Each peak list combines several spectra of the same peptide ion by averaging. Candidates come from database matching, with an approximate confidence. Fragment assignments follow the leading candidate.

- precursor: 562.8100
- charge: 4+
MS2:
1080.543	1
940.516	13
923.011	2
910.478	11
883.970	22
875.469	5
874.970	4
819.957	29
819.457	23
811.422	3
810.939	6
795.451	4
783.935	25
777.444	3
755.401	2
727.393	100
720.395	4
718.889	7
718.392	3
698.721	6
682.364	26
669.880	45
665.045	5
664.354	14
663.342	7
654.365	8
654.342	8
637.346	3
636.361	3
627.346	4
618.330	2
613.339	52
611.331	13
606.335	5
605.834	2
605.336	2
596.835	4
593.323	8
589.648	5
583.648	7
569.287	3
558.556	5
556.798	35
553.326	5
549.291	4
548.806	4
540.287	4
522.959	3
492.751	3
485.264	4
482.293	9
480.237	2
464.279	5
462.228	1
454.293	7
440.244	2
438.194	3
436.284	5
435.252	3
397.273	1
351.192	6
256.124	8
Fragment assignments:
y7++: 435.252
y9++: 556.798
y10++: 613.339
y11++: 669.880
y12++: 727.393
y12+++: 485.264
y13++: 783.935
y13+++: 522.959
y14++: 819.457
y15++: 883.970
y15+++: 589.648
y16++: 940.516
y16+++: 627.346
y17+++: 665.045
y18+++: 698.721
b3: 256.124
b5: 482.293
b6: 611.331
b7: 682.364
b8: 795.451
b9: 910.478
y6-NH3: 755.401
y12-H2O++: 718.392
y12-NH3++: 718.889
y14-NH3++: 810.939
y15-H2O++: 874.970
y15-NH3++: 875.469
b4-H2O: 351.192
b5-H2O: 464.279
b6-H2O: 593.323
b7-H2O: 664.354
b8-H2O: 777.444
p-NH3++++: 558.556
y14++ iso1: 819.957
Ranked matches: {"GPTLLEALDLINEPK[Acetyl]RPSDK": "75%", "GPTLLEALDLINEPKRPSDK[Acetyl]": "20%"}
Source protein: Elongation factor 1-alpha (EF1A, Q41803); Protein positions: 213-232; Organism: Zea mays

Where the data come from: Origin (species): Zea mays. Fragmented using CID.